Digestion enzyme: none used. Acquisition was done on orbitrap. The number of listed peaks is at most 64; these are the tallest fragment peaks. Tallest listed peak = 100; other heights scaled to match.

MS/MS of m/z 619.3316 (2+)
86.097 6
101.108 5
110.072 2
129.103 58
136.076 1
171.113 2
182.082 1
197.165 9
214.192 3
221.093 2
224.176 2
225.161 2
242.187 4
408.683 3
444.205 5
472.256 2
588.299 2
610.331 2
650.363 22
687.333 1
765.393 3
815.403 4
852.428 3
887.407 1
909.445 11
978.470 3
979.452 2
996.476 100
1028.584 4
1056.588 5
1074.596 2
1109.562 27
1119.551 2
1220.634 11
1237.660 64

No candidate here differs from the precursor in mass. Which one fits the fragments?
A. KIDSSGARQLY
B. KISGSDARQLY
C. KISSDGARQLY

B
For the b and y ions, the match counts are 8 for A, 11 for B and 9 for C.

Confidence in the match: 99%
Assignments: 182.082 y1+; 650.363 y5+; 765.393 y6+; 852.428 y7+; 909.445 y8+; 996.476 y9+; 1109.562 y10+; 242.187 b2+; 588.299 b6+; 472.256 b9++; 1056.588 b10+; 978.470 y9-H2O+; 979.452 y9-NH3+; 224.176 b2-H2O+; 225.161 b2-NH3+; 101.108 a1+; 214.192 a2+; 1028.584 a10+; 610.331 parent-H2O++; 1237.660 parent+; 86.097 immonium L/I; 136.076 immonium Y